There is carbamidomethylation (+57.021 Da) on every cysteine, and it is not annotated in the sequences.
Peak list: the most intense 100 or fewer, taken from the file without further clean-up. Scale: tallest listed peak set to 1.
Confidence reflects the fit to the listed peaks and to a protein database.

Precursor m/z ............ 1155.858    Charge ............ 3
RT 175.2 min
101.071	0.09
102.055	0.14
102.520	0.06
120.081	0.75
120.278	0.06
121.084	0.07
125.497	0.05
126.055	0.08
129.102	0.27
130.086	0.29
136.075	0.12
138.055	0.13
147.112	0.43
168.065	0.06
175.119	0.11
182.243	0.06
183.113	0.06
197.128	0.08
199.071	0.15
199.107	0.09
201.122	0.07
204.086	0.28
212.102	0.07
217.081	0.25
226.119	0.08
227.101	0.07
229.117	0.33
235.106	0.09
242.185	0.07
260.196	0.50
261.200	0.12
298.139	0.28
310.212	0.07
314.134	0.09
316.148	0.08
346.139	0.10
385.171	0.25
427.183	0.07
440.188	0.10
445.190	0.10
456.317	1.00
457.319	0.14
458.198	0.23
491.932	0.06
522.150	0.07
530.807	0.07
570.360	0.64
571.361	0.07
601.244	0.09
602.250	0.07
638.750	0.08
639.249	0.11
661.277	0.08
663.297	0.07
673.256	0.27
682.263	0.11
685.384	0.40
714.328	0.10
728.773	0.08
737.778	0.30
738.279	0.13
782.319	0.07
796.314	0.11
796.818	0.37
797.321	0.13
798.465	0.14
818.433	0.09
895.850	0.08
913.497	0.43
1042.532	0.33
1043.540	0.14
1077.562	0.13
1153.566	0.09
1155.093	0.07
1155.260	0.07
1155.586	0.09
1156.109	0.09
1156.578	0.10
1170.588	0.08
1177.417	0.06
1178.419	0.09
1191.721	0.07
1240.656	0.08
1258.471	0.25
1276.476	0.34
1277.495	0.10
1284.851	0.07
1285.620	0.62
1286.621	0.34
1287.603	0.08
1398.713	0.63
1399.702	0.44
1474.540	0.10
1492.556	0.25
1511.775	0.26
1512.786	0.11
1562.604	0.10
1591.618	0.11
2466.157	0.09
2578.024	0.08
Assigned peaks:
- y1 +K, 147.11
- y2 +L, 260.20
- y4 +PV, 456.32
- y5 +N, 570.36
- y6 +D, 685.38
- y7 +L, 798.47
- y8 +D, 913.50
- y9 +E, 1042.53
- y10 +Q, 1170.59
- y11 +D, 1285.62
- y12 +L, 1398.71
- y13 +I, 1511.78
- b7, 458.20
- b14, 1177.42
- b15 +V, 1276.48
- b17 +SE, 1492.56
- b18 +V, 1591.62
- y1-H2O, 129.10
- y1-NH3, 130.09
- y2-H2O, 242.19
- y10-NH3, 1153.57
- b7-H2O, 440.19
- b15-H2O, 1258.47
- b17-H2O, 1474.54
- internal-PV, 197.13
- internal-SE-H2O, 199.07
- internal-EV-CO, 201.12
- internal-NP, 212.10
- internal-SE, 217.08
- internal-EV, 229.12
- internal-SF, 235.11
- internal-EVS-H2O, 298.14
- internal-PVL, 310.21
- internal-EVS, 316.15
- internal-EVSE, 445.19
- Q immonium, 101.07
- E immonium, 102.06
- F immonium, 120.08
- F immonium iso1, 121.08
- y2 iso1, 261.20
- y4 iso1, 457.32
- y5 iso1, 571.36
- y9 iso1, 1043.54
- b14 iso1, 1178.42
- y11 iso1, 1286.62
- y13 iso1, 1512.79
Suggested sequence: TGGGGGASGSDEDEVSEVESFILDQEDLDNPVLK, 0.99
Mods: none
Formula: C144H225N37O62
Theoretical neutral mass: 3464.5591 Da
Matched intensity: 65%
Cleavages seen: 17 of 33
Species: Homo sapiens
Observed mass: 3464.552 Da
Order not fixed by the main ion series: T1-A7, S8-E14, S16-E17, E19-F21, P31-V32

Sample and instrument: The sample analysed here came from Homo sapiens. Experimental condition: method: strong cation exchange fractionation; extract: strong cation exchange peptide fraction; fraction: SCX fraction 3. The proteins were cleaved with trypsin. Fragmentation mode: HCD.